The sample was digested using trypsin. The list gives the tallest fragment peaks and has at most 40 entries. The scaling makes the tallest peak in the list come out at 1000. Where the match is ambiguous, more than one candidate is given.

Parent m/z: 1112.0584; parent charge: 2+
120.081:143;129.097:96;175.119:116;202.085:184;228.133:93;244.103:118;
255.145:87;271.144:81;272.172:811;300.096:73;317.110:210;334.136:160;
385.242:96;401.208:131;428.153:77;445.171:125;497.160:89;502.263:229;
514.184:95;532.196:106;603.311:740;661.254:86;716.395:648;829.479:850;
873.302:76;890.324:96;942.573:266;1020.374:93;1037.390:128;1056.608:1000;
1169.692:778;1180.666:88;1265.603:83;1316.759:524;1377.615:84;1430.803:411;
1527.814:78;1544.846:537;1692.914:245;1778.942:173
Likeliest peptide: SNDQSFNNFINILLTTEPR
How sure: 0.99
Calculated monoisotopic mass: 2222.0968 Da | Error: +2.5 ppm | Intensity explained: 82% | Cleavages seen: 15 of 18 | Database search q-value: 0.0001 | Precursor neutral mass: 2222.102 Da
Marked peaks:
120.081:143 imm(F);129.097:96 unknown;175.119:116 y1;202.085:184 b2;228.133:93 internal-IN;244.103:118 unknown;
255.145:87 y2-NH3;271.144:81 unknown;272.172:811 y2;300.096:73 unknown;317.110:210 b3;334.136:160 unknown;
385.242:96 unknown;401.208:131 unknown;428.153:77 unknown;445.171:125 b4;497.160:89 unknown;502.263:229 y4;
514.184:95 unknown;532.196:106 b5;603.311:740 y5;661.254:86 b6-H2O;716.395:648 y6;829.479:850 y7;
873.302:76 unknown;890.324:96 b8-NH3;942.573:266 unknown;1020.374:93 unknown;1037.390:128 b9-NH3;1056.608:1000 y9;
1169.692:778 y10;1180.666:88 unknown;1265.603:83 unknown;1316.759:524 y11;1377.615:84 b12-NH3;1430.803:411 y12;
1527.814:78 y13-NH3;1544.846:537 y13;1692.914:245 unknown;1778.942:173 y15